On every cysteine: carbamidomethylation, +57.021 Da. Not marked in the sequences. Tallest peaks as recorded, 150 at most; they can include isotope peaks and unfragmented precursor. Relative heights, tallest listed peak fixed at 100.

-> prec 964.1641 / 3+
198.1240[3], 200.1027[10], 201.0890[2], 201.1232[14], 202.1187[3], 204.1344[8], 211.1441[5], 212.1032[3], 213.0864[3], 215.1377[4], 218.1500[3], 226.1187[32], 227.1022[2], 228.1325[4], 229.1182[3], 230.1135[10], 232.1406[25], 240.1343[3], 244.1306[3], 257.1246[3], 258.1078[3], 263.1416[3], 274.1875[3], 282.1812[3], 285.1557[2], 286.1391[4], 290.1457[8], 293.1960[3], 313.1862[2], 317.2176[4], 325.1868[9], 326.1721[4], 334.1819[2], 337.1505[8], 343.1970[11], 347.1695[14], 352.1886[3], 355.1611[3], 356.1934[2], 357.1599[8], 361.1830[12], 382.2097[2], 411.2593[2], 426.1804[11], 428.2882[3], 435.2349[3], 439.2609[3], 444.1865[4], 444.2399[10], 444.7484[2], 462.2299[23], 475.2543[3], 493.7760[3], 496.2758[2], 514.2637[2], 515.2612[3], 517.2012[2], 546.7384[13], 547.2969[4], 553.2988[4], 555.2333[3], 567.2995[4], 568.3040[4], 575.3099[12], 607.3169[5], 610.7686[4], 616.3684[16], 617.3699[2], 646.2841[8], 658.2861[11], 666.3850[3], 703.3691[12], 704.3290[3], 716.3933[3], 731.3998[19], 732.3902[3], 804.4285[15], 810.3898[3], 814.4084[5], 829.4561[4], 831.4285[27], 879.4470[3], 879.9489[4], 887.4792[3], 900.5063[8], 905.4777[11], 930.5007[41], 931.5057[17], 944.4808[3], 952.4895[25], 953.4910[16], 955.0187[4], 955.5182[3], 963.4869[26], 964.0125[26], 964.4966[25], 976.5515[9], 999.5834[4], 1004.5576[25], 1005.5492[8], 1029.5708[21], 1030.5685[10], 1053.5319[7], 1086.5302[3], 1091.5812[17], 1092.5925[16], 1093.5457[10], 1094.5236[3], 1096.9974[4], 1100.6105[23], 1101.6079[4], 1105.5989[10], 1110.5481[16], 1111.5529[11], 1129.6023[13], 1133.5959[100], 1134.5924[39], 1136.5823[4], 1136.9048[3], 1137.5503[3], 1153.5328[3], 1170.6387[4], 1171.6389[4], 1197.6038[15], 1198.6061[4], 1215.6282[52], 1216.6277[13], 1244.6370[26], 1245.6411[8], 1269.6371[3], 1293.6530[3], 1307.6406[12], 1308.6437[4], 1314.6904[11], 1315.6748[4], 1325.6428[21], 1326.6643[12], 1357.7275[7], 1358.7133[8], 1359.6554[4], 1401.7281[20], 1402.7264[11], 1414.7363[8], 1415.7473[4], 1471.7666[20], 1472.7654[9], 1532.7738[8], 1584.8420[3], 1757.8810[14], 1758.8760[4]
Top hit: RYQVGTVTVEPQMSVDAVVQQLTADR (very strong)
Chemical formula: C123H204N36O42S; Precursor mass error: +1.7 ppm; Backbone bonds with an ion: 19 of 25; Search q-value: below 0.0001; Source protein: PrkA AAA domain-containing protein (MXAN_4046, Q1D548); Residues: 275-300; Measured neutral mass: 2889.470 Da; Order taken from the database: R1-V4, G5-T6, P11-Q12, D25-R26
Assigned peaks:
| m/z | ion |
|---|---|
| 198.1240 | internal PQ-CO |
| 201.1232 | internal TV |
| 215.1377 | internal LT |
| 226.1187 | internal PQ |
| 227.1022 | internal EP |
| 228.1325 | internal QV |
| 229.1182 | internal VE |
| 257.1246 | internal QQ |
| 285.1557 | internal QVG |
| 286.1391 | internal VDA |
| 290.1457 | y2 |
| 325.1868 | internal QLT-H2O |
| 326.1721 | internal VEP |
| 337.1505 | internal EPQ-H2O |
| 343.1970 | internal QLT |
| 352.1886 | y6²⁺ |
| 355.1611 | internal EPQ |
| 356.1934 | internal VQQ |
| 357.1599 | internal PQM |
| 361.1830 | y3 |
| 444.1865 | internal PQMS |
| 444.2399 | b8-H2O²⁺ |
| 462.2299 | y4 |
| 493.7760 | b9-H2O²⁺ |
| 547.2969 | b4 |
| 567.2995 | b10²⁺ |
| 575.3099 | y5 |
| 607.3169 | b11-NH3²⁺ |
| 658.2861 | internal PQMSVD |
| 703.3691 | y6 |
| 804.4285 | b7 |
| 814.4084 | y7-NH3 |
| 831.4285 | y7 |
| 879.4470 | y16²⁺ |
| 879.9489 | y16²⁺ 13C |
| 887.4792 | b8-H2O |
| 905.4777 | b8 |
| 930.5007 | y8 |
| 931.5057 | y8 13C |
| 976.5515 | a9 |
| 1004.5576 | b9 |
| 1029.5708 | y9 |
| 1030.5685 | y9 13C |
| 1093.5457 | y20²⁺ |
| 1100.6105 | y10 |
| 1101.6079 | y10 13C |
| 1105.5989 | a10 |
| 1133.5959 | b10 |
| 1134.5924 | b10 13C |
| 1197.6038 | y11-H2O |
| 1198.6061 | y11-H2O 13C |
| 1215.6282 | y11 |
| 1216.6277 | y11 13C |
| 1314.6904 | y12 |
| 1358.7133 | b12 |
| 1401.7281 | y13 |
| 1402.7264 | y13 13C |
| 1532.7738 | y14 |
| 1757.8810 | y16 |
| 1758.8760 | y16 13C |

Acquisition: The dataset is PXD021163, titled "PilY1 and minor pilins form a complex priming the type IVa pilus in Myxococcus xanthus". Sample origin: Myxococcus xanthus DK 1622. Recorded for this sample: strain: DK1622 derivative. Protease: trypsin. Acquisition was done on Q Exactive.